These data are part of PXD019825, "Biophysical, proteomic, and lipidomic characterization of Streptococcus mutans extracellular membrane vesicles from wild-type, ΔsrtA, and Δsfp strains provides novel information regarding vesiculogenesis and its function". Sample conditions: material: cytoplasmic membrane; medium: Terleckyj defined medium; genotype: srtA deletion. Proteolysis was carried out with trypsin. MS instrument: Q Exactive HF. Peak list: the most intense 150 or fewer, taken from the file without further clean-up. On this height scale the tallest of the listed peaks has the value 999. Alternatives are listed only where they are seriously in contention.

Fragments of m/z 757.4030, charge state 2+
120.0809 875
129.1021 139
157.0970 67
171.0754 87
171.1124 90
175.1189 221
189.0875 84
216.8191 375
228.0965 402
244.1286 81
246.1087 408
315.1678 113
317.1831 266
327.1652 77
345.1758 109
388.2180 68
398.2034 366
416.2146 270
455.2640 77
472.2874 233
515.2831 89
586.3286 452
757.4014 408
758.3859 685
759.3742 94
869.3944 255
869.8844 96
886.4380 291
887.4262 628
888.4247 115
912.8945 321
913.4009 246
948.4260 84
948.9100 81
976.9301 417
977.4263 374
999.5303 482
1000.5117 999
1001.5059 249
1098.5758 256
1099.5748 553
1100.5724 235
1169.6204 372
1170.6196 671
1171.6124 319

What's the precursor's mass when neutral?
A neutral mass of 1512.791 Da follows from (m/z − 1.00728) × 2.

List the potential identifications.
TSGVAVIEGNNPSLR
Certainty: near certain, 99%

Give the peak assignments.
129.1021 is internal GV-CO, 157.0970 is internal GV, 171.0754 is b2-H2O, 171.1124 is internal VA, 175.1189 is y1, 189.0875 is b2, 228.0965 is b3-H2O, 244.1286 is internal SGV, 246.1087 is b3, 315.1678 is internal SGVA, 317.1831 is a4, 327.1652 is b4-H2O, 345.1758 is b4, 388.2180 is a5, 398.2034 is b5-H2O, 416.2146 is b5, 455.2640 is y4-NH3, 472.2874 is y4, 515.2831 is b6, 586.3286 is y5, 757.4014 is p++, 886.4380 is y8, 999.5303 is y9, 1098.5758 is y10, 1169.6204 is y11

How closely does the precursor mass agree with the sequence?
Theoretical m/z = 757.4021, thus error = +1.2 ppm.

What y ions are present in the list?
y1, y4, y5, y8, y9, y10 and y11.